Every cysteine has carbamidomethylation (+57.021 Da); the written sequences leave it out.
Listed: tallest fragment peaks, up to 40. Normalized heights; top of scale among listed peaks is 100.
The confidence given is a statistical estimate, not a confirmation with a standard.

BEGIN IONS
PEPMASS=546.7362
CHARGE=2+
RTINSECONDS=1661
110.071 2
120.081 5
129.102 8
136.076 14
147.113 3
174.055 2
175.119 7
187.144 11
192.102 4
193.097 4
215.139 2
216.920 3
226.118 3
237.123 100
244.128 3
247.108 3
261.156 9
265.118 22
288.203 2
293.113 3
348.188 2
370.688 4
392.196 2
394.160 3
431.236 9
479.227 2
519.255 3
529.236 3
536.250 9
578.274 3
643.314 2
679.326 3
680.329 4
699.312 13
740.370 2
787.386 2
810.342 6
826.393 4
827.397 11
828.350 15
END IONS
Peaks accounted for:
* 129.102 = y1-H2O
* 136.076 = immonium Y
* 147.113 = y1
* 237.123 = a2
* 244.128 = y2-NH3
* 247.108 = b2-H2O
* 261.156 = y2
* 265.118 = b2
* 293.113 = YE internal
* 392.196 = y3
* 394.160 = b3
* 479.227 = y4
* 536.250 = y5
* 699.312 = y6
* 810.342 = y7-H2O
* 828.350 = y7
Peptide: TYEYGSMNK (99%)
Modified residues: none | Elemental formula: C47H69N11O17S | Calculated mass: 1091.4594 Da | Precursor mass error: -1.4 ppm | Explained intensity: 69% | Bonds covered: 7 of 8 | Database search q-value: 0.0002 | Protein: WH2 domain-containing protein (A0A0F7SR24) | Position in protein: 746-754

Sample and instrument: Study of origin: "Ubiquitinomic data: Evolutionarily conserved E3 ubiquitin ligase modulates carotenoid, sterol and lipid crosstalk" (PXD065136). The sample is from Phaffia rhodozyma. Cleaved with trypsin. Spectra were acquired by HCD fragmentation; the instrument was Q Exactive HF-X.